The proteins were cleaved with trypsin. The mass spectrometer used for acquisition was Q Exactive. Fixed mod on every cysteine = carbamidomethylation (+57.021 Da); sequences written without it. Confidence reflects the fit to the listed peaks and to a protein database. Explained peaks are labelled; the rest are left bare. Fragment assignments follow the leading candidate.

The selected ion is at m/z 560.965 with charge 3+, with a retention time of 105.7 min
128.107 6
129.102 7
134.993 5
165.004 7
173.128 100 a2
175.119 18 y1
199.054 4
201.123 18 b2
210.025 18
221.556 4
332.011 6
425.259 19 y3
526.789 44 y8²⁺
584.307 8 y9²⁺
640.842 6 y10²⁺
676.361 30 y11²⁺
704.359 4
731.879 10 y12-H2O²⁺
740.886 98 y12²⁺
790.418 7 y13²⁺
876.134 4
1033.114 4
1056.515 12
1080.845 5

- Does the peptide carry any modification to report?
  No modification to report.

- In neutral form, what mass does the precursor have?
  1679.873 Da, obtained as 3 × (m/z − 1.00728).

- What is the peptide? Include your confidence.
  TVEALDLRWGDIHR (confidence 0.99)

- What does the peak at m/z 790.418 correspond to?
  At m/z 790.418: y13²⁺, corresponding to the last 13 residues (VEALDLRWGDIHR), charge 2+.